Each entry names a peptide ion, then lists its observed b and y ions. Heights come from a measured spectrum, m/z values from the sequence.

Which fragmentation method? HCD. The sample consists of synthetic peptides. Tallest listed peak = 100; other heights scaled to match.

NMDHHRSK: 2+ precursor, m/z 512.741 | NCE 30
147.113 / 42 <y1>, 234.145 / 13 <y2>, 246.091 / 34 <b2>, 332.686 / 100 <y5++>, 361.118 / 20 <b3>, 390.199 / 33 <y6++>, 390.246 / 29 <y3>, 396.172 / 16 <b6++>
439.688 / 28 <b7++>, 455.719 / 35 <y7++>, 498.177 / 22 <b4>, 527.305 / 78 <y4>, 635.235 / 10 <b5>, 664.364 / 68 <y5>, 779.391 / 68 <y6>, 791.337 / 9 <b6>
910.431 / 4 <y7>

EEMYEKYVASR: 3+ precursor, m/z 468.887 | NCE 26
167.098 / 2 <y3++>, 175.119 / 6 <y1>, 216.632 / 5 <y4++>, 259.092 / 8 <b2>, 262.151 / 15 <y2>, 298.164 / 3 <y5++>, 333.188 / 100 <y3>, 362.211 / 22 <y6++>
390.133 / 1 <b3>, 426.732 / 24 <y7++>, 432.257 / 44 <y4>, 508.264 / 91 <y8++>, 573.784 / 65 <y9++>, 595.320 / 30 <y5>, 638.306 / 7 <y10++>, 723.415 / 8 <y6>
852.457 / 4 <y7>, 973.397 / 1 <b7>

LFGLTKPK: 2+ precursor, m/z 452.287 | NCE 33
147.113 / 8 <y1>, 244.166 / 25 <y2>, 261.160 / 13 <b2>, 318.181 / 12 <b3>, 322.211 / 3 <y6++>, 372.261 / 10 <y3>, 395.745 / 12 <y7++>, 473.308 / 16 <y4>
586.392 / 9 <y5>, 643.414 / 100 <y6>, 790.482 / 32 <y7>